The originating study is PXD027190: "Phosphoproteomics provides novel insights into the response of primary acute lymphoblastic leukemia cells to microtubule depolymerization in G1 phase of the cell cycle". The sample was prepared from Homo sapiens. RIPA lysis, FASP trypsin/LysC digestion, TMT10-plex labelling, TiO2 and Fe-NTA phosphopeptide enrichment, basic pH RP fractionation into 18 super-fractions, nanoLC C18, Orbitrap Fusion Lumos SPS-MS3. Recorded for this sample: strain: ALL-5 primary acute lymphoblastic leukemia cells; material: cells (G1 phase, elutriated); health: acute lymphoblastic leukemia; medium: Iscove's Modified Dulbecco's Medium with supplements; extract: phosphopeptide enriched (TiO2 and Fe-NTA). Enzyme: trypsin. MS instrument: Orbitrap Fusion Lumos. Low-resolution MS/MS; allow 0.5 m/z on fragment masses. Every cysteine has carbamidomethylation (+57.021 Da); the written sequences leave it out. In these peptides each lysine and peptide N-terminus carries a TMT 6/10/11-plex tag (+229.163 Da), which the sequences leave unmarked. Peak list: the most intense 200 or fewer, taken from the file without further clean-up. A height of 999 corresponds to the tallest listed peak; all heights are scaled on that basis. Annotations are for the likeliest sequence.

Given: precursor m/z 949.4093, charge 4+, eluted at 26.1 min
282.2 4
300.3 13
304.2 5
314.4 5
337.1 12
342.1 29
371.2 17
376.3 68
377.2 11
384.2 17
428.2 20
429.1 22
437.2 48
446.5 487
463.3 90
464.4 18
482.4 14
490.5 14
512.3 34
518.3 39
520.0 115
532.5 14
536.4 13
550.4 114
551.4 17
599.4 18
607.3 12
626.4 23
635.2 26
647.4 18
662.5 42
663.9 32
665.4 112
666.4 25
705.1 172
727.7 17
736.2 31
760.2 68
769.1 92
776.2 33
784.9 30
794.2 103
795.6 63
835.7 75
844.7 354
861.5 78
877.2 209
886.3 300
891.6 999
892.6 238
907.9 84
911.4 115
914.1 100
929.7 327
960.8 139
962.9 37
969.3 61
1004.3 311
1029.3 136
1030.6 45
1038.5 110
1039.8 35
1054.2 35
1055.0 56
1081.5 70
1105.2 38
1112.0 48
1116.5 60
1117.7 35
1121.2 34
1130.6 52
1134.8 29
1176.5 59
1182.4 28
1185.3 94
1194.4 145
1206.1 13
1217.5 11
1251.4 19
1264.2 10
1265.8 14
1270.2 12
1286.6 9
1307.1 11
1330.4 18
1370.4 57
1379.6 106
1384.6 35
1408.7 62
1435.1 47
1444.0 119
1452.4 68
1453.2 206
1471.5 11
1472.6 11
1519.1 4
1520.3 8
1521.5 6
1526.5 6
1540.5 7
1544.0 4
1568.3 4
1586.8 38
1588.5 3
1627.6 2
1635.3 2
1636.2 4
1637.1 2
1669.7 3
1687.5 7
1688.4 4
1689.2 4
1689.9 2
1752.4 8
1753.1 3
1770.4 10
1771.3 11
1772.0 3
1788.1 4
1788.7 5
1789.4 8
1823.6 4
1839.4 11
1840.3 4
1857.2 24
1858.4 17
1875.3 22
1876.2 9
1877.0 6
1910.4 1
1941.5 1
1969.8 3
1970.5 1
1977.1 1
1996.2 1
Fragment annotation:
376.3  y1 +K
463.3  y2 +S
550.4  y3 +S
665.4  y4 +D
891.6  y6 +PE
446.5  y6++
1038.5  y7 +F
520.0  y7++
1408.7  y11
705.1  y11++
769.1  y12++ +Q
861.5  y14++ +GQ
960.8  y16++ +PT
1004.3  y17++ +S
1105.2  y19++ +TT
1081.5  b7
1182.4  b8 +T
1384.6  b10 +SD
1586.8  b12 +SD
844.7  b13++ +T
1194.4  b20++
428.2  b2-H3PO4
662.5  b4-H3PO4
929.7  b15-H2O++
1121.2  b19-H2O++
1185.3  b20-H2O++
1452.4  b26-H3PO4++
794.2  y5 or b12++
377.2  y1 isotope
464.4  y2 isotope
551.4  y3 isotope
666.4  y4 isotope
892.6  y6 isotope
Assignment: T[Phospho]DSFSSM[Oxidation]TSDSDTTSPTGQQPSDAFPEDSSK (prob. 50%) or TDS[Phospho]FSSM[Oxidation]TSDSDTTSPTGQQPSDAFPEDSSK (prob. 25%) or TDSFSS[Phospho]M[Oxidation]TSDSDTTSPTGQQPSDAFPEDSSK (prob. 15%) or TDSFS[Phospho]SM[Oxidation]TSDSDTTSPTGQQPSDAFPEDSSK (prob. 10%)
Observed mass: 3793.608 Da